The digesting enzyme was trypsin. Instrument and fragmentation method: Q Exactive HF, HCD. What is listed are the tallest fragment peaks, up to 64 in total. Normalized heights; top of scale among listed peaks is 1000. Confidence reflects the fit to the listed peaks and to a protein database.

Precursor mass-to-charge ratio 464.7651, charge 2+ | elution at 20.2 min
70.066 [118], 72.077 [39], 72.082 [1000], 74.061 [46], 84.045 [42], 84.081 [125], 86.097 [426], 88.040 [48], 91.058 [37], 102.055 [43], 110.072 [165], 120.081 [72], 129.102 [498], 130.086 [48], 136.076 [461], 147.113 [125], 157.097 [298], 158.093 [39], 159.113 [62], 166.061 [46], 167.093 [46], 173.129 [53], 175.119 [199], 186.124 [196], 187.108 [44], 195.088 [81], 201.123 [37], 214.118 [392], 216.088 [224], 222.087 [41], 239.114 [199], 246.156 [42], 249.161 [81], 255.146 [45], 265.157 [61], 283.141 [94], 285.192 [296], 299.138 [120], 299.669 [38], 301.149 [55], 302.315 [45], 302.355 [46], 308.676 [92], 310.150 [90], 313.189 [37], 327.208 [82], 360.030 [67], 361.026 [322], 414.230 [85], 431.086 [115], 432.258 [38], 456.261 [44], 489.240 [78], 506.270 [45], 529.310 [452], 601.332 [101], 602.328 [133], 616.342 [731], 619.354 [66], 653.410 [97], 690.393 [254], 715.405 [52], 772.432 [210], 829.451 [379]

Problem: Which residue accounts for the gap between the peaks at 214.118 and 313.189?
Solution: The residue mass of valine (V) is 99.068, which matches the gap of 99.071.

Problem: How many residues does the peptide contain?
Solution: Number of residues: 10.

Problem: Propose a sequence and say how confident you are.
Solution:
  VGGVSPSGLR, probability 0.99

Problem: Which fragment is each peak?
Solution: 175.119 = y1 | 432.258 = y4 | 529.310 = y5 | 265.157 = y5^2 | 616.342 = y6 | 308.676 = y6^2 | 715.405 = y7 | 772.432 = y8 | 829.451 = y9 | 157.097 = b2 | 214.118 = b3 | 313.189 = b4 | 158.093 = y1-17 | 299.669 = y6-18^2 | 129.102 = a2 | 186.124 = a3 | 285.192 = a4 | 159.113 = int. VS-28 | 187.108 = int. VS | 301.149 = int. GGVS | 70.066 = immonium P | 72.082 = immonium V | 86.097 = immonium L/I

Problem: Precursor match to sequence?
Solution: +2.0 ppm, based on a calculated m/z of 464.7642.

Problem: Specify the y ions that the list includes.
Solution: y1, y4, y5, y6, y7, y8 and y9.

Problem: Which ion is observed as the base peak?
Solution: At m/z 72.082 the ion is immonium V, which denotes the immonium ion of valine.

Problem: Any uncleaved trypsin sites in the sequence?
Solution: Count: 0.